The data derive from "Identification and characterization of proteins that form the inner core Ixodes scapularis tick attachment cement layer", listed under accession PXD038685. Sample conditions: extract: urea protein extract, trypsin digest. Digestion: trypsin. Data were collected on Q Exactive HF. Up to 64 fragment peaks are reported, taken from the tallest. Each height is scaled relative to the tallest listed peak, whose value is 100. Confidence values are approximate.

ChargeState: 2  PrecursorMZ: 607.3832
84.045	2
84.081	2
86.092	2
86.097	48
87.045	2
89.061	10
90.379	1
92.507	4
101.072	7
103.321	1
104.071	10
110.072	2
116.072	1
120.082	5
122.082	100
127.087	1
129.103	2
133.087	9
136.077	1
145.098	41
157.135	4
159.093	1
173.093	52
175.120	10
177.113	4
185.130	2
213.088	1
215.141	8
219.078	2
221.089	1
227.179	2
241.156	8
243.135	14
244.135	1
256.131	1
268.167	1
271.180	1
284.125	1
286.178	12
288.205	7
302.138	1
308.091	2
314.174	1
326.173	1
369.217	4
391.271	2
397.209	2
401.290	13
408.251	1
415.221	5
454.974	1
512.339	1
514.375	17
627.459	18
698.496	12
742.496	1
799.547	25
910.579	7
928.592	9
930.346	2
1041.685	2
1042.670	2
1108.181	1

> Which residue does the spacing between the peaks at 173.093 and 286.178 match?
Subtraction gives 113.085, which matches the residue mass of leucine or isoleucine (L/I) (113.084).

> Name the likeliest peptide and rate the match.
1) TALETAILLLR - 0.99

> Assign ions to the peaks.
84.045 Imm-E-H2O
86.097 Imm-L/I
145.098 a2
157.135 int. AL-CO
173.093 b2
175.120 y1
185.130 int. AL
215.141 int. LE-CO
227.179 int. IL
243.135 int. LE
268.167 b3-H2O
271.180 y2-NH3
284.125 int. ETA-H2O
286.178 b3
288.205 y2
302.138 int. ETA
314.174 int. ALE
391.271 y7-H2O²⁺
397.209 b4-H2O
401.290 y3
415.221 b4
512.339 y9-H2O²⁺
514.375 y4
627.459 y5
698.496 y6
799.547 y7
910.579 y8-H2O
928.592 y8